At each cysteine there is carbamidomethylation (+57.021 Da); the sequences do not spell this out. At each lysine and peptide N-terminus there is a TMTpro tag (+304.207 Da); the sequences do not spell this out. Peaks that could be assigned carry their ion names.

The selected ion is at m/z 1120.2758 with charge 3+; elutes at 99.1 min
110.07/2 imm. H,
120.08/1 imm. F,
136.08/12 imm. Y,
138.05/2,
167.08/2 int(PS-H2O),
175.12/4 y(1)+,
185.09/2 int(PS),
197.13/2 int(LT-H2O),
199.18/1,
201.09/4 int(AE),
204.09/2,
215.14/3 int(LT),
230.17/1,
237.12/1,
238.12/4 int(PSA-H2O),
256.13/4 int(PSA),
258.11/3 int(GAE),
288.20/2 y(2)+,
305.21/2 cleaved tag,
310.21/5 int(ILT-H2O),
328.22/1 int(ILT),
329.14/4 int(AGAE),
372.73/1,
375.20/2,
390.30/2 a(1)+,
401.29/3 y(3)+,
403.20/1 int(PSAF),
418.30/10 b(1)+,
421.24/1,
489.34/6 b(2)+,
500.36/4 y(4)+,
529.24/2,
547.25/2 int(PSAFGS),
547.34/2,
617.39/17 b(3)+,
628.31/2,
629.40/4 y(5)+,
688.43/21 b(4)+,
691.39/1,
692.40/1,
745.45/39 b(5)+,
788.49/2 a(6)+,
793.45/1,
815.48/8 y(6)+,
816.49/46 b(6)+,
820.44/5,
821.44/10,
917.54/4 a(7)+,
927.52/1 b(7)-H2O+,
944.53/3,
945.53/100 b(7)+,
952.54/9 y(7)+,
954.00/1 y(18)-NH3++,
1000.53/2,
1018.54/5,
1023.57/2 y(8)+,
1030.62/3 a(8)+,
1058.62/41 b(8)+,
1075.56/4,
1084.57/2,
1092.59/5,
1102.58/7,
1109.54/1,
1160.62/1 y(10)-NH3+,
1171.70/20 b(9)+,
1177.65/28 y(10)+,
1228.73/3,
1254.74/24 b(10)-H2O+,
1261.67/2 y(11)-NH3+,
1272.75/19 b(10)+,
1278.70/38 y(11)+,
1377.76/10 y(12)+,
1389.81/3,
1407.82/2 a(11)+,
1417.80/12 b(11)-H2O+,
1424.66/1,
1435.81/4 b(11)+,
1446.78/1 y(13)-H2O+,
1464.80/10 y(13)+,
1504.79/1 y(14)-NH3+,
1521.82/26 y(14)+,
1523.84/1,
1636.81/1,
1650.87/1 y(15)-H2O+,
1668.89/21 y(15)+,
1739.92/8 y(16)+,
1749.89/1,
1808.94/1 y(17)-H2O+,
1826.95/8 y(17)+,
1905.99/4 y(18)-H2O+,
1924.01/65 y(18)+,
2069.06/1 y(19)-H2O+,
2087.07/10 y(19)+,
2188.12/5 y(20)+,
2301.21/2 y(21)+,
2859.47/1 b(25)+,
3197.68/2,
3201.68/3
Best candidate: LAQAGAEILTYPSAFGSVTGPAHWEVLLR (prob. 99%)
Modified residues: only the fixed ones
Elemental formula: C149[13C]7H241N37[15N]2O43
Calculated mass: 3357.8046 Da
Explained intensity: 90%
Cleavages seen: 27 of 28
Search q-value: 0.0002
Species: Rattus norvegicus
Measured neutral mass: 3357.806 Da

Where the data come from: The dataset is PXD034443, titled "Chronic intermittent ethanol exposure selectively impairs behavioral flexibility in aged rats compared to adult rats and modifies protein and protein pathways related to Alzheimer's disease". Taxon: Rattus norvegicus. Recorded for this sample: material: hippocampus; time: young adult (8 weeks old at start); tmt mix: ethanol gavage and water gavage rats; fraction: 14. Proteins were subjected to digestion with trypsin. Measurements were performed with Q Exactive HF as the instrument.